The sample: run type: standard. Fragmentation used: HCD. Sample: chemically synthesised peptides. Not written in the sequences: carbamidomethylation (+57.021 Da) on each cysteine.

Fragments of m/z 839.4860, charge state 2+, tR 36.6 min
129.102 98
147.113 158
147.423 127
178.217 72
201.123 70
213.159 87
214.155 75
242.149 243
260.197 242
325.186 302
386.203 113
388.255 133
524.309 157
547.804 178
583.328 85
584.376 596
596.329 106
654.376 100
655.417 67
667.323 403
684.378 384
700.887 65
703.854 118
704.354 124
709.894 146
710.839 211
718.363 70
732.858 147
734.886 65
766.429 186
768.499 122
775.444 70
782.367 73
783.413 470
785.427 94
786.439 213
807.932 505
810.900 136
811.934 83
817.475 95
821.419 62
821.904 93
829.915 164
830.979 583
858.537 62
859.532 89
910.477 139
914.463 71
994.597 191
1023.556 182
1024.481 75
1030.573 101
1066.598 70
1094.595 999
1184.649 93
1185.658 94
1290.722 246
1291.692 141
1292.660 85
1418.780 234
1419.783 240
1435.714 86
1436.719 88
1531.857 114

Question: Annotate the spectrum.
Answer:
- y1, 147.113
- y2, 260.197
- y3, 388.255
- y5, 584.376
- y6, 655.417
- y7, 768.499
- y9, 994.597
- b6, 583.328
- b7, 684.378
- b9, 910.477
- b10, 1023.556
- b11, 1094.595
- b11²⁺, 547.804
- b12²⁺, 596.329
- b13, 1290.722
- b14, 1418.780
- b14²⁺, 709.894
- b15, 1531.857
- b15²⁺, 766.429
- y1-H2O, 129.102
- b14-H2O²⁺, 700.887
- a11, 1066.598
- p-NH3²⁺, 830.979
- QI-CO internal, 214.155
- QI internal, 242.149
- PVQ internal, 325.186
- b14+i, 1419.783

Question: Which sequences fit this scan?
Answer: RAGNALTPELAPVQIK
P(correct): 99%

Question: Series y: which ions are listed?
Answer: y1, y2, y3, y5, y6, y7 and y9.